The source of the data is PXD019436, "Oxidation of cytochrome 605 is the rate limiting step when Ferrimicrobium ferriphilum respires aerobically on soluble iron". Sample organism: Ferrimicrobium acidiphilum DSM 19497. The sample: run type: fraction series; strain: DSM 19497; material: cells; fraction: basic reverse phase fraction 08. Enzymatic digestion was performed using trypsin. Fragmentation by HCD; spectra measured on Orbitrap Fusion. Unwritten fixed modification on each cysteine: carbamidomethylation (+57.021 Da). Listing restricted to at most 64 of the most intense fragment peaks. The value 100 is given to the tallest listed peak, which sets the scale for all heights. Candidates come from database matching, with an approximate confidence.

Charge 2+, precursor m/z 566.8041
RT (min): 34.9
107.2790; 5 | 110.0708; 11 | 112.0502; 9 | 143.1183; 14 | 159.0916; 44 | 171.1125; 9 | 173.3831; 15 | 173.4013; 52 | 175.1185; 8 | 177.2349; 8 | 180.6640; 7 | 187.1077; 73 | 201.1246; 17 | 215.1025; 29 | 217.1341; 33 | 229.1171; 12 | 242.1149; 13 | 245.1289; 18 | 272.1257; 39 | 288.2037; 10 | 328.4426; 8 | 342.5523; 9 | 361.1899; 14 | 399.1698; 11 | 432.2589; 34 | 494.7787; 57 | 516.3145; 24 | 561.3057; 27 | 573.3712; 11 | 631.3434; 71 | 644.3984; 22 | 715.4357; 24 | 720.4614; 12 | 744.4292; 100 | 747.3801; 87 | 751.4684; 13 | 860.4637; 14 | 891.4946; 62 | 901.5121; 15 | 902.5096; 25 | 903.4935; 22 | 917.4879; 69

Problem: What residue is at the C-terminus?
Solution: That is arginine (R).

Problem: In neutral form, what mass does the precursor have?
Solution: From (m/z − 1.00728) × 2 we get 1131.594 Da.

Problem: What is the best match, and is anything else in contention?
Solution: SGPFLDVELR
How sure: firm

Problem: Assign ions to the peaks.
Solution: 175.1185 [y_1] | 288.2037 [y_2] | 516.3145 [y_4] | 631.3434 [y_5] | 744.4292 [y_6] | 891.4946 [y_7] | 494.7787 [y_8(2+)] | 242.1149 [b_3]